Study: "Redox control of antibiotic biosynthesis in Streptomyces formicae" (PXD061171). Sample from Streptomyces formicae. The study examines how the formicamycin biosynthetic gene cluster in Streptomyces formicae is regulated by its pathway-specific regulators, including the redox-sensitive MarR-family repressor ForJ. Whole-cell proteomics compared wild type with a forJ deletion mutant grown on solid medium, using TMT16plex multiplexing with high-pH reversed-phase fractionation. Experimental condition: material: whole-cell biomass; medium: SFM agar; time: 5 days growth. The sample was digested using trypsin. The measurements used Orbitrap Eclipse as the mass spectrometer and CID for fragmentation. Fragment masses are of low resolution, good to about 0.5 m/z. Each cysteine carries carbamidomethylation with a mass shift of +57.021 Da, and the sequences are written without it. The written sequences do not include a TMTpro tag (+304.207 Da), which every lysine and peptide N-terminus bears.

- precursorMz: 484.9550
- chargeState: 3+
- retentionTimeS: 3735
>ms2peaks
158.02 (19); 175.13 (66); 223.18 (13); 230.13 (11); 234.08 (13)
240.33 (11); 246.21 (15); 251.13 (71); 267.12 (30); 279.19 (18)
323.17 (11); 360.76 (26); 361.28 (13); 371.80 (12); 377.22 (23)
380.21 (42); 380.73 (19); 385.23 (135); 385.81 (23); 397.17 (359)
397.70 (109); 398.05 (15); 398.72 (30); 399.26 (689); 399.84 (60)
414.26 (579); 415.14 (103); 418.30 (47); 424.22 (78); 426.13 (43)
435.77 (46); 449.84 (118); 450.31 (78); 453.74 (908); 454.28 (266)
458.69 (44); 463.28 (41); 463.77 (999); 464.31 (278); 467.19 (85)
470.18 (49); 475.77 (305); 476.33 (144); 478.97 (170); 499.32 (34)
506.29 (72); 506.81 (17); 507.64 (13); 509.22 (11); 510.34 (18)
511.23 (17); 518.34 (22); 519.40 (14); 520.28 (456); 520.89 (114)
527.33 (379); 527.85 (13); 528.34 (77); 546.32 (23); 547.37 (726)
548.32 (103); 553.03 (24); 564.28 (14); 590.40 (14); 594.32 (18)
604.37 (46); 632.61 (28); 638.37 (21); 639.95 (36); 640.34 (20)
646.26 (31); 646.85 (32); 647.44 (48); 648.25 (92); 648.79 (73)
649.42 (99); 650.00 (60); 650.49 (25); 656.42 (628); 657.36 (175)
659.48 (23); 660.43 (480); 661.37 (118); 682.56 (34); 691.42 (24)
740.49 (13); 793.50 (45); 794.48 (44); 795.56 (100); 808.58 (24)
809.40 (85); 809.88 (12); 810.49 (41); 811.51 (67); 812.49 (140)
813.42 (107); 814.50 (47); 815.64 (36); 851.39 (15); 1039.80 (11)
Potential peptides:
1) LEIHELPAAR (confident)
Bonds covered: 8 of 9; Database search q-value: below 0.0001; Organism: Streptomyces formicae; Neutral mass: 1451.843 Da; Residues whose order the peaks leave open: P7-A8
Fragment annotation:
  175.13 y1+
  397.17 y7++
  399.26 b4++
  414.26 y4+
  415.14 y4+ iso1
  418.30 b1+
  453.74 y8++
  463.77 b5++
  478.97 p-H2O+++
  518.34 y9++
  520.28 b6++
  527.33 y5+
  547.37 b2+
  548.32 b2+ iso1
  604.37 b8++
  638.37 y6-H2O+
  639.95 b9++
  656.42 y6+
  657.36 y6+ iso1
  660.43 b3+
  661.37 b3+ iso1
  793.50 y7+